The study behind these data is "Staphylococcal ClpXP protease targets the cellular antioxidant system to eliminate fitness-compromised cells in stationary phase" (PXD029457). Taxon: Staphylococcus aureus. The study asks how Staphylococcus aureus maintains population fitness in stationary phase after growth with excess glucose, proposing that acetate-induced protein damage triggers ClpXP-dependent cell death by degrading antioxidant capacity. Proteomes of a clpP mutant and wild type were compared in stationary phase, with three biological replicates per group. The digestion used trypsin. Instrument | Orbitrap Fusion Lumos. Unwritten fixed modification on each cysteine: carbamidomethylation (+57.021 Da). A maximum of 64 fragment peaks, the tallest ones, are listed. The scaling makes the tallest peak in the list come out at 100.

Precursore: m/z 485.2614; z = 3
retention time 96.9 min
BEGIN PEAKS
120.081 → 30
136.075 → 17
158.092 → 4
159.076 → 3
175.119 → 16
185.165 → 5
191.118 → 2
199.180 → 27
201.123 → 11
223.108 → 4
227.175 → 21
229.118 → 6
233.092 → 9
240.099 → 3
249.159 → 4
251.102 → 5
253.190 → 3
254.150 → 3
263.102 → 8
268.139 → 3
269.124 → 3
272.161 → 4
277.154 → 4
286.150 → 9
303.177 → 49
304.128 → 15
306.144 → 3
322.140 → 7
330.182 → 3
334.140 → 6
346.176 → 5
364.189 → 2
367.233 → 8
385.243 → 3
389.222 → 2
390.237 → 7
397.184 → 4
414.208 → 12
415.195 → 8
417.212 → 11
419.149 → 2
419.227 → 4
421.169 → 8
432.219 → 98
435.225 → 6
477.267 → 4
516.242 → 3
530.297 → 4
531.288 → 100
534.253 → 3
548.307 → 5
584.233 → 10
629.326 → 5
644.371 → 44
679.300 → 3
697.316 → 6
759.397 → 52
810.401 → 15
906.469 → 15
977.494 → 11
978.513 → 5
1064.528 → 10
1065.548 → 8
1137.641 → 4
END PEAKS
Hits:
* ILYSAFDLVEQR	very high
Chemical formula: C67H104N16O20; Precursor error: +0.7 ppm; Matched intensity: 85%; Bond coverage: 10 of 11; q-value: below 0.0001; From protein: Small ribosomal subunit protein uS7 (rpsG, P66615); Organism: Staphylococcus aureus; Observed mass: 1452.762 Da; Stretches of unproven order: none
Labelled peaks:
BEGIN PEAKS
120.081 → 30 [Imm-F]
136.075 → 17 [Imm-Y]
158.092 → 4 [y_1-NH3]
159.076 → 3 [int(SA)]
175.119 → 16 [y_1]
185.165 → 5 [?]
191.118 → 2 [?]
199.180 → 27 [a_2]
201.123 → 11 [int(DL-CO)]
223.108 → 4 [int(YS-CO)]
227.175 → 21 [b_2]
229.118 → 6 [int(DL)]
233.092 → 9 [int(YS-H2O)]
240.099 → 3 [?]
249.159 → 4 [int(LY-CO)]
251.102 → 5 [int(YS)]
253.190 → 3 [?]
254.150 → 3 [?]
263.102 → 8 [int(FD)]
268.139 → 3 [?]
269.124 → 3 [?]
272.161 → 4 [?]
277.154 → 4 [int(LY)]
286.150 → 9 [y_2-NH3]
303.177 → 49 [y_2]
304.128 → 15 [int(YSA-H2O)]
306.144 → 3 [int(SAF)]
322.140 → 7 [int(YSA)]
330.182 → 3 [?]
334.140 → 6 [int(AFD)]
346.176 → 5 [?]
364.189 → 2 [?]
367.233 → 8 [?]
385.243 → 3 [?]
389.222 → 2 [?]
390.237 → 7 [b_3]
397.184 → 4 [?]
414.208 → 12 [y_3-H2O]
415.195 → 8 [y_3-NH3]
417.212 → 11 [?]
419.149 → 2 [?]
419.227 → 4 [?]
421.169 → 8 [int(SAFD)]
432.219 → 98 [y_3]
435.225 → 6 [int(LYSA)]
477.267 → 4 [b_4]
516.242 → 3 [?]
530.297 → 4 [b_5-H2O]
531.288 → 100 [y_4]
534.253 → 3 [?]
548.307 → 5 [b_5]
584.233 → 10 [?]
629.326 → 5 [?]
644.371 → 44 [y_5]
679.300 → 3 [?]
697.316 → 6 [?]
759.397 → 52 [y_6]
810.401 → 15 [b_7]
906.469 → 15 [y_7]
977.494 → 11 [y_8]
978.513 → 5 [?]
1064.528 → 10 [y_9]
1065.548 → 8 [?]
1137.641 → 4 [?]
END PEAKS